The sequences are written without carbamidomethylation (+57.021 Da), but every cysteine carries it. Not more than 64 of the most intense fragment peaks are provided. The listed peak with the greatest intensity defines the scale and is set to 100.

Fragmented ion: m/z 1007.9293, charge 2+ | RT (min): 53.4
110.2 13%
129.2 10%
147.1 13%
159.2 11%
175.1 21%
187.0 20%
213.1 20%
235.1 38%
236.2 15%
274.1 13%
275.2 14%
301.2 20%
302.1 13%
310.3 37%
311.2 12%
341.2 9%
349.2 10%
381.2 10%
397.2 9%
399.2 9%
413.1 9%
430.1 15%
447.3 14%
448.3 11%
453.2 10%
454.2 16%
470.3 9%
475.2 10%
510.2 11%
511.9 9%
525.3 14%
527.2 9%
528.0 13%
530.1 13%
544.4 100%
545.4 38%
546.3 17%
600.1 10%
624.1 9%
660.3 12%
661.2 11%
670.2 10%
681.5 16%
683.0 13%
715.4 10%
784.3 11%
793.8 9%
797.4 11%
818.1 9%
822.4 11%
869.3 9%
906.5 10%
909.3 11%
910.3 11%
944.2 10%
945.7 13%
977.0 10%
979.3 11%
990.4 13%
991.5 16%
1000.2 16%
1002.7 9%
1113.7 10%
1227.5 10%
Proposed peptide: GEENDMLDDSHIDPHYK (0.99)
PTMs: none; Chemical formula: C84H123N23O33S; Theoretical neutral mass: 2013.8374 Da; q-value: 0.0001; Order taken from the database: G1-E2, E3-N4, D5-S10, H11-D13
Peaks accounted for: 110.2 immonium H | 129.2 y1-H2O | 147.1 y1 | 159.2 a2 | 187.0 b2 | 310.3 y2 | 413.1 b4-NH3 | 430.1 b4 | 447.3 y3 | 527.2 b5-H2O or y4-NH3 | 544.4 y4 | 909.3 y7

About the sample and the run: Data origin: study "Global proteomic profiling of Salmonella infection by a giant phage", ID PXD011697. This one is from Salmonella phage SPN3US. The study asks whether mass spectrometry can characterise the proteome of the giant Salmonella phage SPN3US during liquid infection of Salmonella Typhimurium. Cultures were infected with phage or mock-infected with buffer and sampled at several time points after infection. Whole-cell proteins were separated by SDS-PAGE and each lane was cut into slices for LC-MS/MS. Peptides were produced with trypsin as the protease. For these measurements the instrument was Orbitrap Fusion Lumos. The fragment scans are low resolution (about ±0.5 m/z).